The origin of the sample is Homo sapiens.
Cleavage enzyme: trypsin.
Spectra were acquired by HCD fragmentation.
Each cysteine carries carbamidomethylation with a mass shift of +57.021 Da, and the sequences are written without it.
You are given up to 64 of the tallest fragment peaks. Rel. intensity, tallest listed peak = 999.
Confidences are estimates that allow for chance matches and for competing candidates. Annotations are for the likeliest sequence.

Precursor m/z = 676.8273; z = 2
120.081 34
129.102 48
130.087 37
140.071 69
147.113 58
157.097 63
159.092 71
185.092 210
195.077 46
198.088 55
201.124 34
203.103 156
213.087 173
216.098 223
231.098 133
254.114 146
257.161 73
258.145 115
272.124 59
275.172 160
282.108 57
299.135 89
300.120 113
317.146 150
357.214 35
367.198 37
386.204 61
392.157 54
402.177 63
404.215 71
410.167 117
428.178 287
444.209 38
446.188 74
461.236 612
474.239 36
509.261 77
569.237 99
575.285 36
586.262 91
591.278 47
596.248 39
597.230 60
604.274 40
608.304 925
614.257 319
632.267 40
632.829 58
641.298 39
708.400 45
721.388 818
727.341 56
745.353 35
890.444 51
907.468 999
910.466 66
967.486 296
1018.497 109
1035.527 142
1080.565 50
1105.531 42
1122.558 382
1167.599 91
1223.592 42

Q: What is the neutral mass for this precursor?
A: The expression (m/z − 1.00728) × 2 evaluates to 1351.640 Da.

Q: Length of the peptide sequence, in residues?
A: A total of 11 residues.

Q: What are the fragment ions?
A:
mz,ion
147.113,y1 +K
275.172,y2 +Q
404.215,y3 +E
461.236,y4 +G
608.304,y5 +F
721.388,y6 +L
907.468,y7 +W
1035.527,y8 +Q
1122.558,y9 +S
231.098,b2 +ET
446.188,b4 +SQ
632.267,b5 +W
745.353,b6 +L
129.102,y1-18
130.087,y1-17
257.161,y2-18
258.145,y2-17
386.204,y3-18
444.209,y4-17
591.278,y5-17
890.444,y7-17
1018.497,y8-17
509.261,y8-18^2+
1105.531,y9-17
213.087,b2-18
300.120,b3-18
428.178,b4-18
614.257,b5-18
727.341,b6-18
203.103,a2
604.274,a5
198.088,int(SQ-18)
216.098,int(SQ)
299.135,int(TSQ-18)
317.146,int(TSQ)
402.177,int(SQW)
120.081,imm F
159.092,imm W

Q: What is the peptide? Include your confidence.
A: ETSQWLFGEQK [confident]

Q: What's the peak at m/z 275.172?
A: That peak, m/z 275.172, is y2: the last 2 residues (QK), charge 1+.